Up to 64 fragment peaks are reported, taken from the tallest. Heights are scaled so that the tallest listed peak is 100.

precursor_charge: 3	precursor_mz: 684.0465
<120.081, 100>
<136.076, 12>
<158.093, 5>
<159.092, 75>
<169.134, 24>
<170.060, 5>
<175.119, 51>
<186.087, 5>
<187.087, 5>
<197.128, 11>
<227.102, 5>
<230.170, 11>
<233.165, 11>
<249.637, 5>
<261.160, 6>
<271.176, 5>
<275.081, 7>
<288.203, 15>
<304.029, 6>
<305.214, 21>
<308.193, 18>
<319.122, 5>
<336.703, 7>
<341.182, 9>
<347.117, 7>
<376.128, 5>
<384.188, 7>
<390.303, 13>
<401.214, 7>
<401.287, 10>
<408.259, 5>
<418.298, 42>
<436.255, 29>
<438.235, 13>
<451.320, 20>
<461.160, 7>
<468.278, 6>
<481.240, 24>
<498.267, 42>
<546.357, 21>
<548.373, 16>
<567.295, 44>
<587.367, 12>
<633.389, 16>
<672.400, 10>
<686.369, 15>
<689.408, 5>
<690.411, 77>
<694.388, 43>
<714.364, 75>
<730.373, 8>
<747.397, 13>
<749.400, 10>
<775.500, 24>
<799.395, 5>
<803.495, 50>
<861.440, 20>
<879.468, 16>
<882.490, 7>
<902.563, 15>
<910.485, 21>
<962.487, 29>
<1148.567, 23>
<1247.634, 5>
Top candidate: [+304.2071]-LQSGLVWTNC[+57.0215]WLIR
How sure: near certain
Modified residues: a TMTpro tag on the N-terminus and carbamidomethylation on C10 | Monoisotopic mass: 2049.1154 Da | Intensity explained: 48% | Bonds covered: 13 of 13 | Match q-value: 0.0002 | Taxon: Rattus norvegicus
Explained peaks:
<120.081, 100> "unknown"
<136.076, 12> "unknown"
<158.093, 5> "y1-NH3"
<159.092, 75> "immonium W"
<169.134, 24> "unknown"
<170.060, 5> "unknown"
<175.119, 51> "y1"
<186.087, 5> "unknown"
<187.087, 5> "unknown"
<197.128, 11> "unknown"
<227.102, 5> "unknown"
<230.170, 11> "unknown"
<233.165, 11> "unknown"
<249.637, 5> "unknown"
<261.160, 6> "unknown"
<271.176, 5> "y2-NH3"
<275.081, 7> "int. NC[+57.0215]"
<288.203, 15> "y2"
<304.029, 6> "unknown"
<305.214, 21> "intact tag"
<308.193, 18> "unknown"
<319.122, 5> "int. C[+57.0215]W-CO"
<336.703, 7> "unknown"
<341.182, 9> "unknown"
<347.117, 7> "int. C[+57.0215]W"
<376.128, 5> "int. TNC[+57.0215]"
<384.188, 7> "unknown"
<390.303, 13> "a1"
<401.214, 7> "unknown"
<401.287, 10> "y3"
<408.259, 5> "unknown"
<418.298, 42> "b1"
<436.255, 29> "unknown"
<438.235, 13> "unknown"
<451.320, 20> "unknown"
<461.160, 7> "int. NC[+57.0215]W"
<468.278, 6> "unknown"
<481.240, 24> "unknown"
<498.267, 42> "unknown"
<546.357, 21> "b2"
<548.373, 16> "unknown"
<567.295, 44> "unknown"
<587.367, 12> "y4"
<633.389, 16> "b3"
<672.400, 10> "b4-H2O"
<686.369, 15> "unknown"
<689.408, 5> "unknown"
<690.411, 77> "b4"
<694.388, 43> "unknown"
<714.364, 75> "unknown"
<730.373, 8> "y5-NH3"
<747.397, 13> "y5"
<749.400, 10> "unknown"
<775.500, 24> "a5"
<799.395, 5> "unknown"
<803.495, 50> "b5"
<861.440, 20> "y6"
<879.468, 16> "unknown"
<882.490, 7> "unknown"
<902.563, 15> "b6"
<910.485, 21> "unknown"
<962.487, 29> "y7"
<1148.567, 23> "y8"
<1247.634, 5> "y9"

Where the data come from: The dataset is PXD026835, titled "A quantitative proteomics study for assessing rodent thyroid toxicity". Origin (species): Rattus norvegicus. Sample conditions: strain: Wistar (RjHan:WI), male; material: liver; fraction: 1. Protein cleavage by trypsin. Spectra were acquired by HCD fragmentation; the instrument was Q Exactive HF.